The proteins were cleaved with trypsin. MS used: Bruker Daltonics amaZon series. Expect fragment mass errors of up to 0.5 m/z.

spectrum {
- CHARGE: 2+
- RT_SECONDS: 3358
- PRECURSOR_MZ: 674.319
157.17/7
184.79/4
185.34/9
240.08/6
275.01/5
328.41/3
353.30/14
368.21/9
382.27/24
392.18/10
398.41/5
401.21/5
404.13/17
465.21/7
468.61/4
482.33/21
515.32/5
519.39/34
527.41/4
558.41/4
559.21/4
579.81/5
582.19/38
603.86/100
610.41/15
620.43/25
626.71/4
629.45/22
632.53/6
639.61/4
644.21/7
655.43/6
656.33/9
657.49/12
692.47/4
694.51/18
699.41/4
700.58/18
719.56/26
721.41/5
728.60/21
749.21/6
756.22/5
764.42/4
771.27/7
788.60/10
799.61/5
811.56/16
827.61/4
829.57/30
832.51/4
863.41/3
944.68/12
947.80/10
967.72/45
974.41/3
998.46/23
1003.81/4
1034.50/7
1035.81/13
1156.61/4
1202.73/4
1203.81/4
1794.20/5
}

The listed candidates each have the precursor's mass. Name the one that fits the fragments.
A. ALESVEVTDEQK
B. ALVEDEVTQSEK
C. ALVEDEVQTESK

The peptide is ALESVEVTDEQK (A). Matched b and y fragment ions: 14 for A, 5 for B and 5 for C.

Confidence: very strong, 99%
Ions assigned: {"y3": 404.13, "y4": 519.39, "y5": 620.43, "y6": 719.56, "y8": 947.80, "y9": 1034.50, "y10(2+)": 582.19, "b2": 185.34, "b4": 401.21, "b6": 629.45, "b7": 728.60, "b8": 829.57, "b9": 944.68, "b5-H2O": 482.33, "b8-H2O": 811.56, "a2": 157.17, "a7": 700.58}